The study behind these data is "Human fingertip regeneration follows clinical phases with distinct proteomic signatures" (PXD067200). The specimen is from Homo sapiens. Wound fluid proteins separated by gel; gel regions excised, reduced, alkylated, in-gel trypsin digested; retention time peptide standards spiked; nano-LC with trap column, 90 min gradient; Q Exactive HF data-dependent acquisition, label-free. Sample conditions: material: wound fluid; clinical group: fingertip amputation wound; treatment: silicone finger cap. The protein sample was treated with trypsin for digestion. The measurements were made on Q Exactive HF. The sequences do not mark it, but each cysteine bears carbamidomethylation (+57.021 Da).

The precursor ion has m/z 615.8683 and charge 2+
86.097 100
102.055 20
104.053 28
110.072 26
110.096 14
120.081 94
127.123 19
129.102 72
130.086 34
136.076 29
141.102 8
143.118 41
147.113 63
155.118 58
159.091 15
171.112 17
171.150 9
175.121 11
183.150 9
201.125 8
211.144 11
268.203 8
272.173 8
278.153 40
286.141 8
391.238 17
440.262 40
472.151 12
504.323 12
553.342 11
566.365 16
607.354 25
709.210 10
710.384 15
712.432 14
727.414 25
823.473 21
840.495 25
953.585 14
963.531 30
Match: (+26)-KLSSWVLLMK
Conf.: medium, 80%
Runners-up: other [very low, 20%]
Observed mass: 1229.722 Da
Annotation: [(147.113, "y1 +K"), (278.153, "y2 +M"), (391.238, "y3 +L"), (504.323, "y4 +L"), (963.531, "y8"), (155.118, "b1 +(+26)-K"), (268.203, "b2 +L"), (727.414, "b6"), (840.495, "b7 +L"), (953.585, "b8 +L"), (129.102, "y1-H2O"), (130.086, "y1-NH3"), (710.384, "b6-NH3"), (823.473, "b7-NH3"), (127.123, "a1"), (607.354, "prec-NH3++"), (201.125, "internal-LS"), (86.097, "imm. L/I"), (104.053, "imm. M"), (159.091, "imm. W")]